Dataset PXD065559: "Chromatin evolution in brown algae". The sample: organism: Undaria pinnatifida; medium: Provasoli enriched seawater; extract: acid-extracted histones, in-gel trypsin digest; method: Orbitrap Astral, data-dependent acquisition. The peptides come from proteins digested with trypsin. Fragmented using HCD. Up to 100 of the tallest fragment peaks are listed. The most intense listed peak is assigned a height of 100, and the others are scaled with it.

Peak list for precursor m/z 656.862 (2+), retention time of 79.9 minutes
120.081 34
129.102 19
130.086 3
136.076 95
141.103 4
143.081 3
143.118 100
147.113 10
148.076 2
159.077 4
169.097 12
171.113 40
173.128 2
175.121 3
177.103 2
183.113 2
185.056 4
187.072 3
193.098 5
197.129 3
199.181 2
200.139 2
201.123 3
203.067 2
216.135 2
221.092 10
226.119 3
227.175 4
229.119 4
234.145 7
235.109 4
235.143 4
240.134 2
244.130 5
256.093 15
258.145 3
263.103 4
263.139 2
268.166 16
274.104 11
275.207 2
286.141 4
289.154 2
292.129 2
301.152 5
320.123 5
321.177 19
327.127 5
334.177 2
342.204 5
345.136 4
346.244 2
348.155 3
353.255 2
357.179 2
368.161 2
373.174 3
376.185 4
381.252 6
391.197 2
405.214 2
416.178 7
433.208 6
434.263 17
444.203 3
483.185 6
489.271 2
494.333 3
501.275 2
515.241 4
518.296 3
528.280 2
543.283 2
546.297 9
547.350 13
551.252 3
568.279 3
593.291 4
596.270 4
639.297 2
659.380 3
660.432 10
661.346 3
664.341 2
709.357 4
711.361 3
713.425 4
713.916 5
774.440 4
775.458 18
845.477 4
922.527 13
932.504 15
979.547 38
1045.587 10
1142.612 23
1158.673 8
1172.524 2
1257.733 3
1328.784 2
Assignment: AVYGFDLLLSSK
Conf.: confident
Lower-ranked matches: none
Explained intensity: 67%
Measured neutral mass: 1311.709 Da
Fragment matches:
Imm-F 120.081
y1-H2O 129.102
y1-NH3 130.086
Imm-Y 136.076
a2 143.118
y1 147.113
b2 171.113
int(LS-CO) 173.128
int(LS-H2O) 183.113
int(YG-CO) 193.098
int(LL-CO) 199.181
int(LS) 201.123
y2-H2O 216.135
int(YG) 221.092
int(LL) 227.175
int(DL) 229.119
y2 234.145
int(FD-CO) 235.109
int(VY-CO) 235.143
int(FD) 263.103
int(VY) 263.139
int(GFD) 320.123
y3 321.177
b3 334.177
int(DLL) 342.204
int(YGF) 368.161
int(FDL) 376.185
b4 391.197
int(GFDL) 433.208
y4 434.263
int(YGFD) 483.185
int(FDLL) 489.271
y5 547.350
y6 660.432
y7 775.458
y8 922.527
y9 979.547
y10 1142.612